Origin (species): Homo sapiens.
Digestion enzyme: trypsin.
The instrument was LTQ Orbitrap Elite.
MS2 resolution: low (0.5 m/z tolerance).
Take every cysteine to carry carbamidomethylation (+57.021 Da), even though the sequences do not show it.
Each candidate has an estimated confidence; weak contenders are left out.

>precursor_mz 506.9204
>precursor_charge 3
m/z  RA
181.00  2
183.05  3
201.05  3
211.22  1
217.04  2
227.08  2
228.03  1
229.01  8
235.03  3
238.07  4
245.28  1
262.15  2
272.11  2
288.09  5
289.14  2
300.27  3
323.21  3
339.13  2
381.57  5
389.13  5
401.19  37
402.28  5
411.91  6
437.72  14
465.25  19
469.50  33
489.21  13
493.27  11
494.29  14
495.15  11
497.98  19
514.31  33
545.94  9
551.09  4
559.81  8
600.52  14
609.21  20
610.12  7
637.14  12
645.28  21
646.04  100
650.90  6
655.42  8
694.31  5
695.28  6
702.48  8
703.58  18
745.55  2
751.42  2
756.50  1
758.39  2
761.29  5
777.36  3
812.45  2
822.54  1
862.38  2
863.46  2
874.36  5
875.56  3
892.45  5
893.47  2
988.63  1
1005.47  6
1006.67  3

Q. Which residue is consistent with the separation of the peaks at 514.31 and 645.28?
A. The gap comes to 130.97. The residue that fits is methionine (M), residue mass 131.04.

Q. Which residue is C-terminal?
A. Arginine, i.e. R.

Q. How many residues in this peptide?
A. Peptide length = 13 residues.

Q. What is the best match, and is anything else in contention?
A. IDPHAPNEMLYGR(+6)
Posterior probability: 99%

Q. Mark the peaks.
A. {"y(2)": 238.07, "y(3)": 401.19, "y(4)": 514.31, "y(5)": 645.28, "y(5) 2+": 323.21, "y(8) 2+": 493.27, "y(11) 2+": 646.04, "y(12) 2+": 703.58, "y(12) 3+": 469.50, "b(2)": 229.01, "b(8)": 874.36, "b(8) 2+": 437.72, "b(9)": 1005.47, "b(10) 2+": 559.81, "y(12)-H2O 2+": 694.31, "b(9)-H2O 2+": 494.29, "y(3) 13C": 402.28, "b(8) 13C": 875.56, "b(9) 13C": 1006.67}

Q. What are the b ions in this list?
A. b2, b8, b9 and b10.

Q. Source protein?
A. Glutathione S-transferase LANCL1 (LANCL1, O43813), residues 143 to 155.